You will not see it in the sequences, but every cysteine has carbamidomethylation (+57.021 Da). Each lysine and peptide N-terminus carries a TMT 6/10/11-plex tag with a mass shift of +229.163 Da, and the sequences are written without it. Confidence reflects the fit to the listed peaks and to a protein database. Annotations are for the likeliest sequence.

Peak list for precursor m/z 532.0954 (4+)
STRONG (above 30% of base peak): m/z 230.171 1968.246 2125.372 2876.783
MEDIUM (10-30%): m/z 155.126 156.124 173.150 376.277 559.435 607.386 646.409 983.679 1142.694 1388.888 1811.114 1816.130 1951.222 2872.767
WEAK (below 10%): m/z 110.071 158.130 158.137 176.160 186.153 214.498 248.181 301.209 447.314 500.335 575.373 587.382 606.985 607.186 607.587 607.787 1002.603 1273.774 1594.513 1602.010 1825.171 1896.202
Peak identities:
- y(1) +K, 376.277
- y(4) +IHK, 983.679
- y(9), 1825.171
- b(1) +A, 301.209
- b(6), 1142.694
- prec, 2125.372
- Imm-H, 110.071
- tag ion, 230.171
Possible identities: {"ALQQKDIHKK": "90%"}
Molecular formula: C85[13C]16H173N21[15N]4O23
Mass error: -1.4 ppm
Backbone bonds with an ion: 3 of 9
Source protein: Serine protease FAM111B (FAM111B, Q6SJ93)
Position in protein: 273-282
Neutral mass: 2124.352 Da

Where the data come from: The origin of the sample is Homo sapiens. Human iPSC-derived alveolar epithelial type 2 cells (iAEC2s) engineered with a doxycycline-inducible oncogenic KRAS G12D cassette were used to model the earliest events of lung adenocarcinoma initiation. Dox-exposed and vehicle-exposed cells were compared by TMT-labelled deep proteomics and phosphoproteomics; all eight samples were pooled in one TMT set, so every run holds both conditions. Sample conditions: strain: iPSC line with NKX2-1 GFP and SFTPC tdTomato reporters; material: iPSC-derived alveolar epithelial type 2 cells; genotype: doxycycline-inducible KRAS G12D in AAVS1; extract: whole proteome; tmt mix: doxycycline vs vehicle. The digestion used trypsin. The instrument was Q Exactive HF-X. Multiply charged fragments may be listed at their singly charged m/z, since the data were charge-deconvoluted.